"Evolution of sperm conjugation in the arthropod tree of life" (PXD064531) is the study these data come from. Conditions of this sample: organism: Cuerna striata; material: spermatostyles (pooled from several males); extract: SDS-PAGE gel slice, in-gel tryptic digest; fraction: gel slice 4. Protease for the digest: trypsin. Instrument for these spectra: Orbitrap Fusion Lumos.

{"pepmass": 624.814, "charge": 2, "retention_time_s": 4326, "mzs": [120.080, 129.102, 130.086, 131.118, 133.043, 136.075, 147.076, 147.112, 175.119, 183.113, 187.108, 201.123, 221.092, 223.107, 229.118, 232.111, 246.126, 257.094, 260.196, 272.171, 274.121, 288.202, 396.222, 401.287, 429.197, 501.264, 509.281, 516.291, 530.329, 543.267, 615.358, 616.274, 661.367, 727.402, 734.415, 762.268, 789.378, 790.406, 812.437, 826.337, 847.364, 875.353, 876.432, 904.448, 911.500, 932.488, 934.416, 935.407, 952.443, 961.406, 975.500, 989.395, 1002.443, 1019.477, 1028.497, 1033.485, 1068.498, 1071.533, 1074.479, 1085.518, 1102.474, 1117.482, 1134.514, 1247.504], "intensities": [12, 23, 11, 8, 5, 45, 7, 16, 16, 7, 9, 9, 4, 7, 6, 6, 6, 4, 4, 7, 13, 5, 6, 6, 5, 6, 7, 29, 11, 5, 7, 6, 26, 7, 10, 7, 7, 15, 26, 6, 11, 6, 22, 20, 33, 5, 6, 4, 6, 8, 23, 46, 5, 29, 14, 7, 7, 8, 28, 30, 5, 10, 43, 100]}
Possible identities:
1) IC(cam)VNM(ox)VPFPR 99%
Formula: C55H89N15O14S2; Calculated mass: 1247.6155 Da; Cleavages seen: 6 of 9; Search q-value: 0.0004; Measured neutral mass: 1247.613 Da; Residues the ladder does not order: I1-C2, N4-M5, P7-F8
What each peak is: y4 at 516.291; y7-CH4SO at 812.437; y8 at 975.500; y7 at 876.432; y1 at 175.119; b2 at 274.121; imm F at 120.080; y9-CH4SO at 1071.533; y5 at 615.358; y2 at 272.171; a2 at 246.126; imm C(cam) at 133.043
Probably mixed in: LDDNEMELIR/2 at m/z 624.30, with b2 at 229.118; y2 at 288.202; y3 at 401.287; y4 at 530.329; y5 at 661.367; y6 at 790.406; y7 at 904.448; y8 at 1019.477